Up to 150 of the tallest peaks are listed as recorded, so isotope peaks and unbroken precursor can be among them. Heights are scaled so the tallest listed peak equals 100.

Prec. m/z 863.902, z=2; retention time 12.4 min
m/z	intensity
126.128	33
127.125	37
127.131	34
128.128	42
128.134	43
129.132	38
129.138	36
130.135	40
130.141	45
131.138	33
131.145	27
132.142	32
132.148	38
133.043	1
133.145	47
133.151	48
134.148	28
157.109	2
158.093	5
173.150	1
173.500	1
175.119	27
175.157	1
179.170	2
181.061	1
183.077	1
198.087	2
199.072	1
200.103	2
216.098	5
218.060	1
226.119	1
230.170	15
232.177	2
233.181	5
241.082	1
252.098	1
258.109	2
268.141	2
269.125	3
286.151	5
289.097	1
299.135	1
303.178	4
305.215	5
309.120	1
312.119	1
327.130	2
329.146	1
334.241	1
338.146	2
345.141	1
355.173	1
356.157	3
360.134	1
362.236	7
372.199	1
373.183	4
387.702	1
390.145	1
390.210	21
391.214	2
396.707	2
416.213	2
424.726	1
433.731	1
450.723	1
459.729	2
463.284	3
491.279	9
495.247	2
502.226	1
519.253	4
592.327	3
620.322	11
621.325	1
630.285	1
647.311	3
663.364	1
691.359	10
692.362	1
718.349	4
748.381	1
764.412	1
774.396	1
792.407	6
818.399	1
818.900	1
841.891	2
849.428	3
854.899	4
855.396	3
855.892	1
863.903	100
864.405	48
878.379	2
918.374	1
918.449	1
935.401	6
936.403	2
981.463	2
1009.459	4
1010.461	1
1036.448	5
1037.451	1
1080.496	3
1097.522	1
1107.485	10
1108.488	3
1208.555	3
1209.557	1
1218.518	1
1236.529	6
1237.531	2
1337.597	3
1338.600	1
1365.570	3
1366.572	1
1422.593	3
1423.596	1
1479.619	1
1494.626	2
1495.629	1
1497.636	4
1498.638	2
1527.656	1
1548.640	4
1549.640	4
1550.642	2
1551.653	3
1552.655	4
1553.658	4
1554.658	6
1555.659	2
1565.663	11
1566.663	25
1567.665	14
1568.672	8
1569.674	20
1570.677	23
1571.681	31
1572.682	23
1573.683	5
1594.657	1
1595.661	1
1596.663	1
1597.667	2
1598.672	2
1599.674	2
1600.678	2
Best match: [TMTpro]-GEEATGC[Carbamidomethyl]AQESQR [0.99]
Molecular formula: C61[13C]7H112N20[15N]2O28S
Calculated mass: 1725.7913 Da
Intensity explained: 78%
Bonds covered: 12 of 12
Measured neutral mass: 1725.789 Da
Peak annotations: 126.13 reporter ion, 127.13 reporter ion, 127.13 reporter ion, 128.13 reporter ion, 128.13 reporter ion, 129.13 reporter ion, 129.14 reporter ion, 130.14 reporter ion, 130.14 reporter ion, 131.14 reporter ion, 131.15 reporter ion, 132.14 reporter ion, 132.15 reporter ion, 133.04 imm. C(cam), 133.15 reporter ion, 133.15 reporter ion, 134.15 reporter ion, 157.11 y1-H2O, 158.09 y1-NH3, 175.12 y1, 198.09 int(SQ-H2O), 200.10 int(AQ), 216.10 int(SQ), 218.06 int(GC[Carbamidomethyl]), 258.11 int(QE), 286.15 y2-NH3, 289.10 int(GC[Carbamidomethyl]A), 303.18 y2, 305.22 whole tag, 327.13 int(QES-H2O), 329.15 int(AQE), 334.24 a1, 345.14 int(QES), 360.13 int(C[Carbamidomethyl]AQ), 362.24 b1, 372.20 y3-H2O, 373.18 y3-NH3, 390.15 int(ATGC[Carbamidomethyl]), 390.21 y3, 391.21 y3 isotope, 463.28 a2, 491.28 b2, 502.23 y4-NH3, 519.25 y4, 592.33 a3, 620.32 b3, 621.33 b3 isotope, 630.29 y5-NH3, 647.31 y5, 663.36 a4, 691.36 b4, 692.36 b4 isotope, 718.35 y6, 764.41 a5, 774.40 b5-H2O, 792.41 b5, 849.43 b6, 854.90 prec-H2O^2+, 855.40 prec-H2O^2+ isotope, 855.89 prec-H2O^2+ 2nd isotope, 863.90 prec^2+, 864.41 prec^2+ isotope, 878.38 y7, 918.37 y8-NH3, 935.40 y8, 936.40 y8 isotope, 981.46 a7, 1009.46 b7, 1010.46 b7 isotope, 1036.45 y9, 1037.45 y9 isotope, 1080.50 b8, 1107.49 y10, 1108.49 y10 isotope, 1208.56 b9, 1209.56 b9 isotope, 1218.52 y11-H2O, 1236.53 y11, 1237.53 y11 isotope, 1337.60 b10, 1338.60 b10 isotope, 1365.57 y12, 1366.57 y12 isotope

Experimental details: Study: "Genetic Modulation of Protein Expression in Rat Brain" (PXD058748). The sample was sourced from Rattus norvegicus. Experimental condition: material: whole brain. Peptides were generated by digestion with trypsin. Spectra from Orbitrap Fusion, fragmentation method HCD.